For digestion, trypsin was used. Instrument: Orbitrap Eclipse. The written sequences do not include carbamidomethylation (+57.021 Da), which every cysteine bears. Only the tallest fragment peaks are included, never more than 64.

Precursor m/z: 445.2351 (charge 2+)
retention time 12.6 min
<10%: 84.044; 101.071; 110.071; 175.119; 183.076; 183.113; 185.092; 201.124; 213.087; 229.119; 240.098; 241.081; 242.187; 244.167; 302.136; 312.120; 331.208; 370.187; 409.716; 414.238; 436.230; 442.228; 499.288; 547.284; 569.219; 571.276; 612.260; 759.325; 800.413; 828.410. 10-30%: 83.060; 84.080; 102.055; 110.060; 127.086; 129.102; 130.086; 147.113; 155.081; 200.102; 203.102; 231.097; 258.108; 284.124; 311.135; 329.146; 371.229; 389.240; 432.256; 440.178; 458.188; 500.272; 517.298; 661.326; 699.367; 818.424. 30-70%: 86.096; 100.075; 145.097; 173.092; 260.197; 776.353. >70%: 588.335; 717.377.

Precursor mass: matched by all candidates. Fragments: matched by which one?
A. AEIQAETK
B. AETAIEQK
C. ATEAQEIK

C
b and y ions matched in the spectrum: 4 for A, 6 for B and 10 for C.

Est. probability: 0.99
Fragment annotation: 84.044 [Imm-E-H2O], 84.080 [Imm-K-NH3], 86.096 [Imm-L/I], 101.071 [Imm-Q], 102.055 [Imm-E], 129.102 [y1-H2O], 130.086 [y1-NH3], 145.097 [a2], 147.113 [y1], 155.081 [b2-H2O], 173.092 [b2], 200.102 [internal AQ], 203.102 [internal TE-CO], 213.087 [internal TE-H2O], 231.097 [internal TE], 240.098 [internal QE-H2O], 242.187 [y2-H2O], 258.108 [internal QE], 260.197 [y2], 284.124 [b3-H2O], 302.136 [b3], 311.135 [internal EAQ-H2O], 329.146 [internal EAQ], 371.229 [y3-H2O], 389.240 [y3], 409.716 [y7(2+)], 436.230 [prec-H2O(2+)], 442.228 [internal AQEI], 458.188 [internal EAQE], 499.288 [y4-H2O], 500.272 [y4-NH3], 517.298 [y4], 588.335 [y5], 612.260 [b6-H2O], 699.367 [y6-H2O], 717.377 [y6], 800.413 [y7-H2O], 818.424 [y7]